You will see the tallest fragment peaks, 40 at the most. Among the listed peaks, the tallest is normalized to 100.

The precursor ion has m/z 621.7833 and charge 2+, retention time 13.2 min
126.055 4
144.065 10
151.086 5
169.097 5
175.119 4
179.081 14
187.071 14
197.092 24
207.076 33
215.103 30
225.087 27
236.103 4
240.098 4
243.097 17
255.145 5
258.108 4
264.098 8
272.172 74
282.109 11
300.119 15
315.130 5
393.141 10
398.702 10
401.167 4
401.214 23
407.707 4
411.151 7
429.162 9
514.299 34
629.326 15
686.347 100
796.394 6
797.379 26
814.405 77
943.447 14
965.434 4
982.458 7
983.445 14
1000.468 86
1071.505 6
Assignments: 175.12: y1, 272.17: y2, 401.21: y3, 514.30: y4, 629.33: y5, 686.35: y6, 814.41: y7, 407.71: y7^2, 943.45: y8, 1000.47: y9, 1071.51: y10, 243.10: b2, 300.12: b3, 429.16: b4, 255.15: y2-NH3, 796.39: y7-H2O, 797.38: y7-NH3, 398.70: y7-H2O^2, 982.46: y9-H2O, 983.45: y9-NH3, 225.09: b2-H2O, 282.11: b3-H2O, 411.15: b4-H2O, 144.07: a1, 215.10: a2, 401.17: a4, 187.07: internal-GE, 240.10: internal-EQ-H2O, 258.11: internal-EQ, 315.13: internal-GEQ
Ranked matches:
* [+42.0106]-EAGEQGDIEPR: 75%

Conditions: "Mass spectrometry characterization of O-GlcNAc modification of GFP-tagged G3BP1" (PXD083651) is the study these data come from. Species listed for the study: Homo sapiens and Rattus norvegicus. Sample details: strain: H9c2; material: cardiomyoblast cells, GFP-Trap eluate gel band; genotype: overexpression of human EGFP-G3BP1 (adenovirus); dose: MOI 50; time: 24 h after transduction; medium: DMEM with 10% fetal bovine serum; extract: GFP-Trap pull-down, in-gel trypsin digest; fraction: gel bands a-b (~79 kDa doublet). Protein cleavage by trypsin. Instrument: Orbitrap Fusion Lumos, HCD.